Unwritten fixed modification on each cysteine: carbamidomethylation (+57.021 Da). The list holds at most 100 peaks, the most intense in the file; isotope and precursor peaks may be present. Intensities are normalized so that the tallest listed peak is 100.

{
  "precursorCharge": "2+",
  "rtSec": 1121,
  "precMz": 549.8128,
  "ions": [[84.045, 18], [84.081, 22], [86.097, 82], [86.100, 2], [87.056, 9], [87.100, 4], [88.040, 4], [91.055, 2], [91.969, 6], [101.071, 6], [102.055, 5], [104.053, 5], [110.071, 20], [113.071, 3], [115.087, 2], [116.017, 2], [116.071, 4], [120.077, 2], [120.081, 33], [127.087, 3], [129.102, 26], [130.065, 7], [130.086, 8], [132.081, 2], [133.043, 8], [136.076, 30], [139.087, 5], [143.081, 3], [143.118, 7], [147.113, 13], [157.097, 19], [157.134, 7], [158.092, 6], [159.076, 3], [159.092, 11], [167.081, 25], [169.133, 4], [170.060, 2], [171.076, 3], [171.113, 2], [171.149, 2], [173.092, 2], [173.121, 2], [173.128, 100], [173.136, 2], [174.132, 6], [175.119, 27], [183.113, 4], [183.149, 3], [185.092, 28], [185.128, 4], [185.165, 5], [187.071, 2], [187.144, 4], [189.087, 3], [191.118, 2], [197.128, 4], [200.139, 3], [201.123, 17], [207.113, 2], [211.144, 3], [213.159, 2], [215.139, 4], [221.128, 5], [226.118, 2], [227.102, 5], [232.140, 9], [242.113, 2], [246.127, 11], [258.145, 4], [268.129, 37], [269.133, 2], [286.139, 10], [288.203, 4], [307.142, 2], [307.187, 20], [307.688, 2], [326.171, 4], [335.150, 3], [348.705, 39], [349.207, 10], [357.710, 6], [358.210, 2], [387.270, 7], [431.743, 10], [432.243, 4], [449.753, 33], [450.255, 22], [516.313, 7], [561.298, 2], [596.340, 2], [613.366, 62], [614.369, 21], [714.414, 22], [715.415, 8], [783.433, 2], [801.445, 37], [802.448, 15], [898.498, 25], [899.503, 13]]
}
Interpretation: SIPSTPEVLR
Probability correct: 0.99
Chemical formula: C48H83N13O16; Calculated mass: 1097.6081 Da; Mass error: +2.7 ppm; Measured neutral mass: 1097.611 Da; Stretches of unproven order: S1-I2
Interpreted peaks:
immonium E-H2O 84.045
immonium L/I 86.097
immonium L/I M+1 87.100
immonium E 102.055
int PS-CO 157.097
y1-NH3 158.092
int PS-H2O 167.081
int ST-H2O 171.076
a2 173.128
a2 M+1 174.132
y1 175.119
b2-H2O 183.113
int IP-CO 183.149
int PS 185.092
int VL-CO 185.165
int ST 189.087
b2 201.123
int IP 211.144
int VL 213.159
int PE 227.102
int PST-H2O 268.129
int PST-H2O M+1 269.133
int PST 286.139
y2 288.203
y5(2+) 307.187
y5(2+) M+1 307.688
int PEV 326.171
y6-H2O(2+) 348.705
y6-H2O(2+) M+1 349.207
y6(2+) 357.710
y6(2+) M+1 358.210
y3 387.270
y8(2+) 449.753
y8(2+) M+1 450.255
y4 516.313
y5-NH3 596.340
y5 613.366
y5 M+1 614.369
y6 714.414
y6 M+1 715.415
y7-H2O 783.433
y7 801.445
y7 M+1 802.448
y8 898.498
y8 M+1 899.503

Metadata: The protease used was trypsin. Setup: Q Exactive, HCD.